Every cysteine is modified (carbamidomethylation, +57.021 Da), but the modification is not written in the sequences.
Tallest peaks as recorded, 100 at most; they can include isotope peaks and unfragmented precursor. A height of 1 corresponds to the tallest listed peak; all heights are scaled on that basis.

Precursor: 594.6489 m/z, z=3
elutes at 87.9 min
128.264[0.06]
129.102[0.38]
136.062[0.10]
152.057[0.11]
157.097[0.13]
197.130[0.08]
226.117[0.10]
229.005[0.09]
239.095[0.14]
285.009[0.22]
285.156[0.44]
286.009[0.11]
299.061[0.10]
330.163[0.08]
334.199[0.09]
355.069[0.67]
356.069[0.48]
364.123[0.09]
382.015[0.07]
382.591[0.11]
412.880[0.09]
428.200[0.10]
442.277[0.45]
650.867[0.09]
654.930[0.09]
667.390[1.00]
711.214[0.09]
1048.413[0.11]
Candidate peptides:
1. GVQVPVS(ph)PGTIPQPVAR, 0.80
2. GVQVPVSPGT(ph)IPQPVAR, 0.10
The site of the modification is ambiguous.
Neutral mass: 1780.925 Da
Marked peaks (first sequence): 129.102 a2, 157.097 b2, 197.130 internal VP, 226.117 internal PQ, 285.156 b3, 334.199 y6++, 442.277 y4, 650.867 y13-H3PO4++, 667.390 y6

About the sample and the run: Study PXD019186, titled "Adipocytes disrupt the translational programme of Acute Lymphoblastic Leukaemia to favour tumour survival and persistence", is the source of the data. The biological material was derived from Homo sapiens. Sample details: strain: Nalm-6; material: leukaemia cells isolated from co-culture; health: acute lymphoblastic leukaemia; medium: RPMI 1640 with 10% FBS; extract: phosphopeptides (TiO2 enrichment). Protease for the digest: trypsin. Measurements were performed with Q Exactive as the instrument.